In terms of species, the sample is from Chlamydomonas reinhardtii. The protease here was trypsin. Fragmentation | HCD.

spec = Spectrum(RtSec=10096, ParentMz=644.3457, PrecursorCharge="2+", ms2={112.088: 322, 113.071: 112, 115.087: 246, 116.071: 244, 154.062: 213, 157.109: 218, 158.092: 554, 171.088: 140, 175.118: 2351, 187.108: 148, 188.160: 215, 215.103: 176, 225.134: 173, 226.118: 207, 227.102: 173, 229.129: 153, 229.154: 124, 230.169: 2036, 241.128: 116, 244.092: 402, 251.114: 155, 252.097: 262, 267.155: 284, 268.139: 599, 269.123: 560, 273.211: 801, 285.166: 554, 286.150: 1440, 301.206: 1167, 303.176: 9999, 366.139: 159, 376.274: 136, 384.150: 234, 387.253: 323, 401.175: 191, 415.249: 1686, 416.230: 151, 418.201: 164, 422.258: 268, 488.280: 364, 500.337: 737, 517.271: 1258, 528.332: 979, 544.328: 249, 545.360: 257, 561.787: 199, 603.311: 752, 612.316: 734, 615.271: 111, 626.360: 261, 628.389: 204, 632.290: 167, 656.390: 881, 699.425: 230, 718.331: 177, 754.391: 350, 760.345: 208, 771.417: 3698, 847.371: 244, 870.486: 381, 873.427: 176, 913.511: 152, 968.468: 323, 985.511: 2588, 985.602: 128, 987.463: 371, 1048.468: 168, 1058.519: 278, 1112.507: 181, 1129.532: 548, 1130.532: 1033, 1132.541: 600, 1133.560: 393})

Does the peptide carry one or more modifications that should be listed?
Yes, as follows: a TMT 6/10/11-plex tag on the N-terminus.

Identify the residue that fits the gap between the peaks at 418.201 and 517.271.
Here the gap is 99.070, a match for valine (V) with its residue mass of 99.068.

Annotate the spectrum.
112.088 is Imm-R-NH3, 157.109 is y1-H2O, 158.092 is y1-NH3, 175.118 is y1, 187.108 is int(DV-CO), 215.103 is int(DV), 230.169 is whole tag, 244.092 is int(QD), 273.211 is a1, 285.166 is y2-H2O, 286.150 is y2-NH3, 301.206 is b1, 303.176 is y2, 387.253 is a2, 401.175 is y3-NH3, 415.249 is b2, 418.201 is y3, 500.337 is a3, 517.271 is y4, 528.332 is b3, 615.271 is y5-NH3, 656.390 is b4, 754.391 is b5-NH3, 771.417 is b5, 870.486 is b6, 985.511 is b7

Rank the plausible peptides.
(+229.16)-ANLQDVDQR, 99%

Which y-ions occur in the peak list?
y1, y2, y3 and y4.

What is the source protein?
Flagellar associated protein (CHLRE_02g077600v5, A0A2K3E0D7), residues 1205 to 1213.

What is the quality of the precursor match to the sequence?
The deviation from the calculated m/z of 644.3464 is -1.0 ppm.